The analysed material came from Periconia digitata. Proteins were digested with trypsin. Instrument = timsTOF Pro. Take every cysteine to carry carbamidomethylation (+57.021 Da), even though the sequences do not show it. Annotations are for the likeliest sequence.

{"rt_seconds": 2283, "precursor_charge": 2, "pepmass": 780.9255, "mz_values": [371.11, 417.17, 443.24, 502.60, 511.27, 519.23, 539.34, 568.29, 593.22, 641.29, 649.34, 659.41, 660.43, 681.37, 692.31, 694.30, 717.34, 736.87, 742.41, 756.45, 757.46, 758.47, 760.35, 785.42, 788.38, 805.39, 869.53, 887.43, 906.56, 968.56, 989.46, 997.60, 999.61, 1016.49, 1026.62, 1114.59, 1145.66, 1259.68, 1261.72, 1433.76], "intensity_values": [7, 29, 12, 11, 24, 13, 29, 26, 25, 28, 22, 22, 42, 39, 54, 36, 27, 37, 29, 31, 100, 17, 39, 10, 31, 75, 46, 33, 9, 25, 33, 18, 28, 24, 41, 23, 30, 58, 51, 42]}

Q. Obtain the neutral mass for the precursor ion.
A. 1559.836 Da = 2 × (m/z − 1.00728).

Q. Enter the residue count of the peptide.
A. It contains 14 residues.

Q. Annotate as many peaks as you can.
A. 659.41 y6; 756.45 y7; 869.53 y8; 997.60 y9; 1259.68 y11; 417.17 b4; 692.31 b6; 805.39 b7; 1114.59 b10

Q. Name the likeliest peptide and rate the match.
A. MAVDFQIPLVSNVK
P(correct): 99%
Next best: none close

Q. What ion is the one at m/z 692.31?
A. Ion: b6. m/z: 692.31. Corresponds to the first 6 residues (MAVDFQ), charge 1+.

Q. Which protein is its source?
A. Pyrimidine-specific carbamoyl phosphate synthase-aspartate carbamoyl transferase (PDIGIT_LOCUS124, A0A9W4XFX6), residues 1468 to 1481.